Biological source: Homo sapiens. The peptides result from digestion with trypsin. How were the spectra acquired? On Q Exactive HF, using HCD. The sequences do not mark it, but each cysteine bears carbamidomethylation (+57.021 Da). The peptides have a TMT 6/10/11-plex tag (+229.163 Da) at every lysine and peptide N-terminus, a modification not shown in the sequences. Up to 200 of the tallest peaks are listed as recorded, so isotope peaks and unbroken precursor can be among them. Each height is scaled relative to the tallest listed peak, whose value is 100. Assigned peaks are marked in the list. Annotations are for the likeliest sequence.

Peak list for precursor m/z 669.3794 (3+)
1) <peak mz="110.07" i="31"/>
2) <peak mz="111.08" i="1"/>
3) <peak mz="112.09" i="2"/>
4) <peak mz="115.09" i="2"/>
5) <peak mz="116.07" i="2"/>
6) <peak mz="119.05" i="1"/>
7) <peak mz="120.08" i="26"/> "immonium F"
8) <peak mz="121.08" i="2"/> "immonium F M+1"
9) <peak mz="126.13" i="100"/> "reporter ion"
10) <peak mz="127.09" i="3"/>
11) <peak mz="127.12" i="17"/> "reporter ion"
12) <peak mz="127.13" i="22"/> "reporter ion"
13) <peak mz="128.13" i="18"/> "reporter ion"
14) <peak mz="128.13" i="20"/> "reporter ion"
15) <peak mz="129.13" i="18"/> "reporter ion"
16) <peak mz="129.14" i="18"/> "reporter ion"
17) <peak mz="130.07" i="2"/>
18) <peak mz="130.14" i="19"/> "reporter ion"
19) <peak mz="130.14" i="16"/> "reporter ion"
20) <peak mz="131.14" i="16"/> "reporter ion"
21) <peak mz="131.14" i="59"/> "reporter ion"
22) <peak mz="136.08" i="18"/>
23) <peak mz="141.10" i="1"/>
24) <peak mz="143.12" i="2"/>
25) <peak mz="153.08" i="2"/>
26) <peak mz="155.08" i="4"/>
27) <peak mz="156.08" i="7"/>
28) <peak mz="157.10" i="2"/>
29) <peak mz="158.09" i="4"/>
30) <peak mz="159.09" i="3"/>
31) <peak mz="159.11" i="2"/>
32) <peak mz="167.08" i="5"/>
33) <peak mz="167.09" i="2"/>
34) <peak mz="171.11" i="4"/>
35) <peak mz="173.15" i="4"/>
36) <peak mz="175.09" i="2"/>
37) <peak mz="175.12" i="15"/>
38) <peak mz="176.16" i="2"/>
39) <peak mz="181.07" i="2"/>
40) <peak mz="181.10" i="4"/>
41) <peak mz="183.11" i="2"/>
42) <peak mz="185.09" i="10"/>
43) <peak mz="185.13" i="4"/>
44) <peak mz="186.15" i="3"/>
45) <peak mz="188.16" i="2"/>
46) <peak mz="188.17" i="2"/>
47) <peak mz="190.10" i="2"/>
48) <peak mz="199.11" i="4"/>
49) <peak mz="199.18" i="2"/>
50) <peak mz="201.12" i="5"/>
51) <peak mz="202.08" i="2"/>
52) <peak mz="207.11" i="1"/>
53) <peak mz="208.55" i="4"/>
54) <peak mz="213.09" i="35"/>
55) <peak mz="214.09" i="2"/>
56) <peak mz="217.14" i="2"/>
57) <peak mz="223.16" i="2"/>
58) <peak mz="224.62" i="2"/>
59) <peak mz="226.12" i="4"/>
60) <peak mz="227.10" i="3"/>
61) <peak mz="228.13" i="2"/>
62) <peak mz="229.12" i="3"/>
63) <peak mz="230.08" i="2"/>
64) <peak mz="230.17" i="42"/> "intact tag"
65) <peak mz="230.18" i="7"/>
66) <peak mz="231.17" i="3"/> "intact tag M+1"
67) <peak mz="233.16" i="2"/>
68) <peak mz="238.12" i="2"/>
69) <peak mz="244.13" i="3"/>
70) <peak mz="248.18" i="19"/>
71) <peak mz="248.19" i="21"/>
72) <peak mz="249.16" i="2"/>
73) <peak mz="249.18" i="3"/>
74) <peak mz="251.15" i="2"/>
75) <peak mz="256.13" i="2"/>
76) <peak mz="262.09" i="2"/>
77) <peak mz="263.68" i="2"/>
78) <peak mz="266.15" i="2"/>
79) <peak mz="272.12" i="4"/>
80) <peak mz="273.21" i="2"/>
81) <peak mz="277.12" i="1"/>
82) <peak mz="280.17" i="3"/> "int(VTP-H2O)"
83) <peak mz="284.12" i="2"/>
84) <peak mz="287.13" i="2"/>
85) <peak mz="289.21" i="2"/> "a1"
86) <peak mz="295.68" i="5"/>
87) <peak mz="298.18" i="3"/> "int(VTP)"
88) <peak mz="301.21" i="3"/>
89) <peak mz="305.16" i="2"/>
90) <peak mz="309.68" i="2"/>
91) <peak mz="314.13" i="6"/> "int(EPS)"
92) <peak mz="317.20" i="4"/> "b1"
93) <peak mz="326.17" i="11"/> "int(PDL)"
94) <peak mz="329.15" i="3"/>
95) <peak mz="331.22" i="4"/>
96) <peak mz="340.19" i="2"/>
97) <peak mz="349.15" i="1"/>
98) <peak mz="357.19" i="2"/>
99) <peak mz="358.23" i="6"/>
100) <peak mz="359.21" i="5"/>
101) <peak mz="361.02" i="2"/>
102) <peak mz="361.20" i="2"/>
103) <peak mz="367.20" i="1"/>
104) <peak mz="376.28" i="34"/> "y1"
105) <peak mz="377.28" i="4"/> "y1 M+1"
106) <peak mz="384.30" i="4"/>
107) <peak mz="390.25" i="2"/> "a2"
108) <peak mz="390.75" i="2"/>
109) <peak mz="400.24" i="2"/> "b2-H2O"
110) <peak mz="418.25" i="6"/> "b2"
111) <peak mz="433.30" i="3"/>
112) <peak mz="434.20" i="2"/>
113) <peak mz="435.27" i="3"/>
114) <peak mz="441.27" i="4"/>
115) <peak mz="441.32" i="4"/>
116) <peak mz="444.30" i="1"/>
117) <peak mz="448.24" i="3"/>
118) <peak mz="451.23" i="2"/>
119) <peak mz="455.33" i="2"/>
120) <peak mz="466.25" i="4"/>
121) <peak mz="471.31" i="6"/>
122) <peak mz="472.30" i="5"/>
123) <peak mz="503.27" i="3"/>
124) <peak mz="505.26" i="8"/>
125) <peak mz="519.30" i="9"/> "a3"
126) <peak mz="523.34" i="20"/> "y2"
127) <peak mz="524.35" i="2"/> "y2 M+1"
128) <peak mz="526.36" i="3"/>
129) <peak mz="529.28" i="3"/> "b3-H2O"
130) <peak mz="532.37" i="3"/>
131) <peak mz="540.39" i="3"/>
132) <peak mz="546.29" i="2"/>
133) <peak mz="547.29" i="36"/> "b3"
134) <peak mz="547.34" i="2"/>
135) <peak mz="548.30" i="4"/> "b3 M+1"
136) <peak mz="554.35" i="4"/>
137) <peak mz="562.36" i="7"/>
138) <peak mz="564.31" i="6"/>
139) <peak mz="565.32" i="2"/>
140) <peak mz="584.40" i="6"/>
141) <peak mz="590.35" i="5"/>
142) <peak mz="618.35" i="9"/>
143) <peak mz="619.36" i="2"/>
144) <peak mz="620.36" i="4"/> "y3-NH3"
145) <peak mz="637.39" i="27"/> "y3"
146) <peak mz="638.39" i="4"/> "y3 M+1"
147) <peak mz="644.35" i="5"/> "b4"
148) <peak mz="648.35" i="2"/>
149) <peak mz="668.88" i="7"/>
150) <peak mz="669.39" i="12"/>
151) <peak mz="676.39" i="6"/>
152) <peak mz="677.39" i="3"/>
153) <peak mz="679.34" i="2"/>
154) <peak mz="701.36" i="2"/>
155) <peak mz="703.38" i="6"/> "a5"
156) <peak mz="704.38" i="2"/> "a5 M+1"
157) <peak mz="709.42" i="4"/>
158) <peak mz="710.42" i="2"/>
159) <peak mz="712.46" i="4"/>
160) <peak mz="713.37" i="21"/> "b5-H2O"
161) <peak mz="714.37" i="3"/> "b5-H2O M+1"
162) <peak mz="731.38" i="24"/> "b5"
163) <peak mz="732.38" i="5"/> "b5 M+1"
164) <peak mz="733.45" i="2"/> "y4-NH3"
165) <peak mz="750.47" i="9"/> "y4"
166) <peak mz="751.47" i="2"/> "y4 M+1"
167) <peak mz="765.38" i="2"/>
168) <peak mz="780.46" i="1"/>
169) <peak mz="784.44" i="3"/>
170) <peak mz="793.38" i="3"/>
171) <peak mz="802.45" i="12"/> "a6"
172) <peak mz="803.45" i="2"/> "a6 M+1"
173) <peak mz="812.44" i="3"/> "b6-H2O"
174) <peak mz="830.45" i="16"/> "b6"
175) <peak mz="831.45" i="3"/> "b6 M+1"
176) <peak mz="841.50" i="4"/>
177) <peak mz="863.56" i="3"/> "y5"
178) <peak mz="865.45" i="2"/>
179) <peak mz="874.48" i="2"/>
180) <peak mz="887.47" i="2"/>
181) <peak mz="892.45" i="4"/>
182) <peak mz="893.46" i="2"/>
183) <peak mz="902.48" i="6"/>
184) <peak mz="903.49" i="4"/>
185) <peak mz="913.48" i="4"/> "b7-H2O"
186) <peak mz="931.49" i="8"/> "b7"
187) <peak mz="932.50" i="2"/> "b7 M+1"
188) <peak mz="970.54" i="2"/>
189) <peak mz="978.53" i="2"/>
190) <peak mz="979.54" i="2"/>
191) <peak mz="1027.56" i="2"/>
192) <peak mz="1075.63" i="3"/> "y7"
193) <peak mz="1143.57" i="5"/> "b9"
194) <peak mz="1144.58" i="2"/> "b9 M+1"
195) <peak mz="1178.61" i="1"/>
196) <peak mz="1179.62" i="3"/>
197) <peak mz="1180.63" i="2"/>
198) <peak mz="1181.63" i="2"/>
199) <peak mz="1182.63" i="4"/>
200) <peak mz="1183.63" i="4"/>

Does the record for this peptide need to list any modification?
No, none to report.

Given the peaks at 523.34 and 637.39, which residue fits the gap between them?
The residue mass of asparagine (N) is 114.04, which matches the gap of 114.05.

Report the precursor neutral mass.
With 1.00728 as the proton mass, (m/z − 1.00728) × 3 = 2005.116 Da.

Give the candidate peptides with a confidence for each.
STEPSVTPDLLNFK (high, 99%)
Looks chimeric with: ELFGPELFR [z=2] - 175.12 = y1 | 435.27 = y3 | 472.30 = b2 | 564.31 = y4 | 619.36 = b3 | 676.39 = b4 | 865.45 = y7 | 902.48 = b6